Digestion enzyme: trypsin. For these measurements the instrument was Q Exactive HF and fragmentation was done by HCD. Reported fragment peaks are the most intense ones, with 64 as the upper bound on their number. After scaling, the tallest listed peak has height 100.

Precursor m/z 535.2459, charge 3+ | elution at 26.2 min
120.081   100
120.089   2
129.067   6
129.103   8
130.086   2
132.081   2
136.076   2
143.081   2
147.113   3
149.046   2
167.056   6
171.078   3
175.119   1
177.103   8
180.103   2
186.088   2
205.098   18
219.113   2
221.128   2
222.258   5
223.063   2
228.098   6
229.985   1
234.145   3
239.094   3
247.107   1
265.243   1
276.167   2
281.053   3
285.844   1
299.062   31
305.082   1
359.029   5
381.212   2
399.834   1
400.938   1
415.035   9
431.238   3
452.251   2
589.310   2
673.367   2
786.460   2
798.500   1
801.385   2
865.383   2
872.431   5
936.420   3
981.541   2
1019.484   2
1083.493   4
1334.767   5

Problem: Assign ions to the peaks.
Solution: 147.113 -> y1, 234.145 -> y2, 381.212 -> y3, 452.251 -> y4, 589.310 -> y5, 865.383 -> y7, 936.420 -> y8, 1083.493 -> y9, 205.098 -> b2, 129.103 -> y1-H2O, 130.086 -> y1-NH3, 801.385 -> y7-CH4SO, 872.431 -> y8-CH4SO, 177.103 -> a2, 129.067 -> GA internal, 186.088 -> GAG internal, 219.113 -> FA internal, 120.081 -> imm. F

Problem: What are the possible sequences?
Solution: FGAGSTFAEM[Oxidation]HAFSK
Match confidence: very strong, 99%

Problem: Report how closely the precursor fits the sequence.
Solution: A theoretical m/z of 535.2452 puts the error at +1.4 ppm.

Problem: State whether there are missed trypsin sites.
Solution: It has none.